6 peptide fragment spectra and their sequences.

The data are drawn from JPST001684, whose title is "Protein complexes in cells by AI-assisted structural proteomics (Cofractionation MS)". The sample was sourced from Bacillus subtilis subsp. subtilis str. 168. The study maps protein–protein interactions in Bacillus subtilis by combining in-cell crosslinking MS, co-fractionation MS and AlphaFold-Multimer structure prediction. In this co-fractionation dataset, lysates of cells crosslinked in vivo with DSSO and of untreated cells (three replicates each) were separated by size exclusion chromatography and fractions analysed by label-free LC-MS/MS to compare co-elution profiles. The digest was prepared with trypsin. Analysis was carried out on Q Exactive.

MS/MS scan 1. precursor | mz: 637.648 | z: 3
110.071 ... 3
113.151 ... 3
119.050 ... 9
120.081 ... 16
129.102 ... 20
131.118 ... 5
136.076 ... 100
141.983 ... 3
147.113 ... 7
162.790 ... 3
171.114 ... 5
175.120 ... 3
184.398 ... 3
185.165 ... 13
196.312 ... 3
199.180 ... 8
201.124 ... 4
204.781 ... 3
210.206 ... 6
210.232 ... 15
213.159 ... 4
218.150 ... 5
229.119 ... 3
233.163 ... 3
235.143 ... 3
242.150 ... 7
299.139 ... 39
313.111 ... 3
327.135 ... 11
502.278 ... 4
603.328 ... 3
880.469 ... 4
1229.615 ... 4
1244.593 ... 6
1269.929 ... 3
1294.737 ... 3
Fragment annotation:
ion	m/z
y1 +K	147.113
y2 +A	218.150
y4 +HF	502.278
y5 +T	603.328
y10	1244.593
b2 +YY	327.135
y1-H2O	129.102
y2-NH3	201.124
a2	299.139
internal VL-CO	185.165
internal VL	213.159
internal LQ	242.150
immonium H	110.071
immonium F	120.081
immonium Y	136.076
Proposed peptide: YYVLQDSYYLTHFAK 90%

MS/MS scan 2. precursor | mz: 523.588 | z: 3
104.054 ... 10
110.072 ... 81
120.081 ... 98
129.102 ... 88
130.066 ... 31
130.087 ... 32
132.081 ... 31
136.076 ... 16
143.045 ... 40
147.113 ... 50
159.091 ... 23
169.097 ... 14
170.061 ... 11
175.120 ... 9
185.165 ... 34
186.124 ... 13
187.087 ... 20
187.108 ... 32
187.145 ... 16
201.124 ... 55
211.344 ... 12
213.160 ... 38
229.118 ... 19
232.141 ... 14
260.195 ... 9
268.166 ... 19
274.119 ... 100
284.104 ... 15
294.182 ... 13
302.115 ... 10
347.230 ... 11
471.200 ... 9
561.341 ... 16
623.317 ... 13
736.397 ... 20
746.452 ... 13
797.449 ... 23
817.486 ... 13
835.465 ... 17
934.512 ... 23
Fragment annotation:
ion	m/z
y1 +K	147.113
y2 +L	260.195
y3 +S	347.230
y7	797.449
y8 +H	934.512
b2 +DW	302.115
y1-H2O	129.102
y1-NH3	130.087
b2-H2O	284.104
a2	274.119
internal SL	201.124
internal DAFH	471.200
immonium H	110.072
immonium F	120.081
immonium W	159.091
Proposed peptide: DWDAFHAIEHSLK 98%

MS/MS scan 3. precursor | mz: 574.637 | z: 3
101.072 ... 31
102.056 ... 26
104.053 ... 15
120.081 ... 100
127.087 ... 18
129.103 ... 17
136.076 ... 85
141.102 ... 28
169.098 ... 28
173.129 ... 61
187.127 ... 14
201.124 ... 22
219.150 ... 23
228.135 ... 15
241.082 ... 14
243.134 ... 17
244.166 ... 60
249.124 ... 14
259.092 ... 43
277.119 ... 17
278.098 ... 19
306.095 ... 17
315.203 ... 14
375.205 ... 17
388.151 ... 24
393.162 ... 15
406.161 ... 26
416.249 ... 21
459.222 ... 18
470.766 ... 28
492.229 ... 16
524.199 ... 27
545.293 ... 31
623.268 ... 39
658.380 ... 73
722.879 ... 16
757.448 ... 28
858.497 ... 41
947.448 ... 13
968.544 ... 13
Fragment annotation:
ion	m/z
y2 +PK	244.166
y3 +A	315.203
y4 +T	416.249
y5 +E	545.293
y6 +I	658.380
y7 +V	757.448
y8 +T	858.497
b2 +MC[+71.0371]	306.095
b4 +FA	524.199
b5 +V	623.268
y1-H2O	129.103
y9-H2O	968.544
b8-H2O	947.448
a2	278.098
internal AP-CO	141.102
internal AP	169.098
internal TV-CO	173.129
internal TV	201.124
internal IE	243.134
internal C[+71.0371]FA	393.162
internal C[+71.0371]FAV	492.229
immonium Q	101.072
immonium E	102.056
immonium M	104.053
immonium F	120.081
Proposed peptide: MC[+71.0371]FAVLQTVIETAPK 90%

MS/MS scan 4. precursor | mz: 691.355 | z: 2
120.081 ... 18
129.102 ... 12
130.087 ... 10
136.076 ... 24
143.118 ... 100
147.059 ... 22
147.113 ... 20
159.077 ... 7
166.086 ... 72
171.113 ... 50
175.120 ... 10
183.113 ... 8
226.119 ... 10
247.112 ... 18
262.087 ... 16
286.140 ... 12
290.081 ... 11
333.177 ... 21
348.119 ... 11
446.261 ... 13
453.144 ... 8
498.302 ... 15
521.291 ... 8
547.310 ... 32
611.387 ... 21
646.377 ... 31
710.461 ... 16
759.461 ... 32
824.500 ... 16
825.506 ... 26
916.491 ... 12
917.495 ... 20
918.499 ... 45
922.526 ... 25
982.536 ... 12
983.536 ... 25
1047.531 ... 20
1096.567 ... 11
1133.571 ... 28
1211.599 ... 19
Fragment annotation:
ion	m/z
y1 +K	147.113
y3 +GE	333.177
y4 +L	446.261
y5 +T	547.310
y6 +V	646.377
y7 +I	759.461
y8 +Y	922.526
y9 +C[+71.0371]	1096.567
y10 +D	1211.599
b2 +GI	171.113
b3 +D	286.140
y1-H2O	129.102
y1-NH3	130.087
a2	143.118
internal DC[+71.0371]-CO	262.087
internal DC[+71.0371]	290.081
internal DC[+71.0371]Y	453.144
immonium Y	136.076
Proposed peptide: GIDC[+71.0371]YIVTLGEK 90%

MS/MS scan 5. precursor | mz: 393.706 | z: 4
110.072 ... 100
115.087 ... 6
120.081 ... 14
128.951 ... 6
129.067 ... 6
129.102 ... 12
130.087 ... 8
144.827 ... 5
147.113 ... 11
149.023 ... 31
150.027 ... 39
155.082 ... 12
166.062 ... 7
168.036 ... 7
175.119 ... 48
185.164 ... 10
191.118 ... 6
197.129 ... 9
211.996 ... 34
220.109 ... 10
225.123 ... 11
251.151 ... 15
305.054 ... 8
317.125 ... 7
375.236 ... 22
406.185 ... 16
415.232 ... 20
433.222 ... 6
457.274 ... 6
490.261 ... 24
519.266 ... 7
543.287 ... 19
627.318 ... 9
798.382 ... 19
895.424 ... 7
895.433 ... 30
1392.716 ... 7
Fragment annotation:
ion	m/z
y1 +R	175.119
y3 +IS	375.236
y4 +D	490.261
y5 +H	627.318
y7 +GN	798.382
y8 +P	895.433
internal PG	155.082
internal VP	197.129
internal HL	251.151
internal PGNH	406.185
immonium H	110.072
Proposed peptide: NNVHLVPGNHDISR 90%

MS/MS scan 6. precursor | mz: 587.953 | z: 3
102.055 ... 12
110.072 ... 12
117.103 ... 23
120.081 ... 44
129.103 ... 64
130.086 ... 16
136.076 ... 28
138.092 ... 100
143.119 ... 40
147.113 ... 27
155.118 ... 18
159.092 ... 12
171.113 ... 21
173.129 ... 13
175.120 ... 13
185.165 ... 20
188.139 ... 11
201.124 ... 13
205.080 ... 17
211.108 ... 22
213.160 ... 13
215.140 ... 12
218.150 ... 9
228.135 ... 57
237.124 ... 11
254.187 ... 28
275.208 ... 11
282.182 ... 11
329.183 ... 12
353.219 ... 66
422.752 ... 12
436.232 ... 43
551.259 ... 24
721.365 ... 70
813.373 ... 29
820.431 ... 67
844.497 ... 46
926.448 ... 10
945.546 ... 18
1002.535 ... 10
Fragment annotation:
ion	m/z
y1 +K	147.113
y2 +K	275.208
b7	813.373
b8 +I	926.448
y1-H2O	129.103
y1-NH3	130.086
immonium E	102.055
immonium W	159.092
Proposed peptide: [Gln->pyro-Glu]-QESTRLDIEWMDKK 90%